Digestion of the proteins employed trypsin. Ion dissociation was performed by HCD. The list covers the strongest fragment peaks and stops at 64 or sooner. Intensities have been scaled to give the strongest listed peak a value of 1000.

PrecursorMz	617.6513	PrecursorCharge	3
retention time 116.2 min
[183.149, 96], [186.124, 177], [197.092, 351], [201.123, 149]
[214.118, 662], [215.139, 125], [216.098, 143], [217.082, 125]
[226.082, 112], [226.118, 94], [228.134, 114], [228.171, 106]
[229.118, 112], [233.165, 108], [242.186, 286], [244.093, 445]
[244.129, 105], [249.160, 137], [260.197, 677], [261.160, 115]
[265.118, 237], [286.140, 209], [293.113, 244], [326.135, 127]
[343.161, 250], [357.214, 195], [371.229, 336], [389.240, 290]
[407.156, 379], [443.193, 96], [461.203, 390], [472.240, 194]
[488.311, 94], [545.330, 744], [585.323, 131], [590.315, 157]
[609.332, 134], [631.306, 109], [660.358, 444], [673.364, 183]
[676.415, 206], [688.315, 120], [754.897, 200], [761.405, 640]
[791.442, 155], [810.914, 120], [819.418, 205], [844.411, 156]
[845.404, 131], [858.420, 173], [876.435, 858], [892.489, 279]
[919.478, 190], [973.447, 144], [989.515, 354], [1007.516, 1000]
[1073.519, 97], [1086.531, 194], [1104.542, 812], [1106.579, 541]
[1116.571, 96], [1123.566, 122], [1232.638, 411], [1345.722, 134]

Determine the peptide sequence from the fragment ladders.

The precursor ion (m/z 617.6513, charge 3+) has a neutral mass of 1849.932 Da.

The y-ion series, read from the C-terminus, with a start of 19.018 (water plus a proton):
y2 260.197: +241.179 = maybe K + L/I; order not shown
y3 389.240: +129.043 = E
y4 488.311: +99.071 = V
y5 545.330: +57.019 = G
y6 660.358: +115.028 = D
y7 761.405: +101.047 = T
y8 876.435: +115.030 = D
y9 989.515: +113.080 = L/I
y10 1104.542: +115.027 = D
y11 1232.638: +128.096 = K
y12 1345.722: +113.084 = L/I
Last y ion to whole peptide (MH+): 505.22 = a stretch of undetermined residues

Reading the b ions from the N-terminus, with a proton (1.007) as the start:
b2 214.118: +213.111 = maybe G + R, or N + V; order not shown
b3 343.161: +129.043 = E

Joining the ladders at b 343.161 and y 1345.722: 163.06 = Y

That gives [213.111]EYLKDLDTDGVE[241.179]; these steps do not settle the rest. L = Leu or Ile.

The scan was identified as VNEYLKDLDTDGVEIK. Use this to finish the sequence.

213.111 Da is VN, whose residues add up to 213.111.
241.179 Da is IK, whose residues add up to 241.179.
Its calculated mass is 1849.931 Da, and the precursor gives 1849.932.

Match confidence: 0.99
Explained peaks: 260.197 is y2, 389.240 is y3, 488.311 is y4, 545.330 is y5, 660.358 is y6, 761.405 is y7, 876.435 is y8, 989.515 is y9, 1104.542 is y10, 1232.638 is y11, 1345.722 is y12, 673.364 is y12²⁺, 754.897 is y13²⁺, 819.418 is y14²⁺, 214.118 is b2, 343.161 is b3, 242.186 is y2-H2O, 371.229 is y3-H2O, 858.420 is y8-H2O, 1086.531 is y10-H2O, 197.092 is b2-NH3, 326.135 is b3-NH3, 845.404 is b7-NH3, 1073.519 is b9-NH3, 186.124 is a2, 201.123 is int. DL-CO, 216.098 is int. NE-CO, 217.082 is int. DT, 226.082 is int. NE-H2O, 229.118 is int. DL, 244.093 is int. NE, 244.129 is int. KD, 265.118 is int. EY-CO, 286.140 is int. GVE, 293.113 is int. EY, 357.214 is int. LKD, 407.156 is int. NEY, 472.240 is int. KDLD